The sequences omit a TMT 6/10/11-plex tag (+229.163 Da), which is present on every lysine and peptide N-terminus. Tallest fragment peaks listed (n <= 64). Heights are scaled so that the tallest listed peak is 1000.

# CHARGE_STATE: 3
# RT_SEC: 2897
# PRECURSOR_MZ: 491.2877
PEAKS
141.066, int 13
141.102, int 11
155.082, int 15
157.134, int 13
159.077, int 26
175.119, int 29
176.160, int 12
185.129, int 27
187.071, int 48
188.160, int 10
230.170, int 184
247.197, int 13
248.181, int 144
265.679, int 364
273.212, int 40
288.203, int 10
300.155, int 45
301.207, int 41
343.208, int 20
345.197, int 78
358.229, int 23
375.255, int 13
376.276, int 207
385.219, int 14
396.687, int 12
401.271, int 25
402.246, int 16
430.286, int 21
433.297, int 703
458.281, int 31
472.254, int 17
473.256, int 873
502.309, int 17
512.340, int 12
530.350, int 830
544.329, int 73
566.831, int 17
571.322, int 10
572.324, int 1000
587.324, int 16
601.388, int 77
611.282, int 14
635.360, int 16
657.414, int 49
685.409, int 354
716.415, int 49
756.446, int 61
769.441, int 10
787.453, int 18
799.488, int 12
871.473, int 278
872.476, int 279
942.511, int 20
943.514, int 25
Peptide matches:
1. AGDVLADAPGK - almost certain
Share of listed intensity explained: 90%
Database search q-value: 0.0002
Matched peaks:
| m/z | ion |
|---|---|
| 572.324 | b4 |
| 473.256 | b3 |
| 530.350 | y3 |
| 433.297 | y2 |
| 265.679 | y3 2+ |
| 685.409 | b5 |
| 872.476 | b7 iso1 |
| 871.473 | b7 |
| 376.276 | y1 |
| 230.170 | cleaved tag |
| 601.388 | y4 |
| 544.329 | a4 |
| 756.446 | b6 |
| 716.415 | y5 |
| 657.414 | a5 |
| 187.071 | int(AD) |
| 300.155 | int(LAD) |
| 301.207 | b1 |
| 273.212 | a1 |
| 185.129 | int(LA) |
| 159.077 | int(AD-CO) |
| 358.229 | b2 |
| 942.511 | b8 |
| 787.453 | y6 |
| 155.082 | int(PG) |
| 157.134 | int(LA-CO) |
| 512.340 | y3-H2O |
| 769.441 | y6-H2O |

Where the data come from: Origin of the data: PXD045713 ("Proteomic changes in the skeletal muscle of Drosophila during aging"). Source species: Drosophila melanogaster. Sample details: run type: fraction series; strain: w1118; material: thorax (skeletal muscle), male; mixed conditions: age 1 week and 8 weeks; fraction: 11. Enzyme used for proteolysis: trypsin. Setup: Orbitrap Fusion, HCD.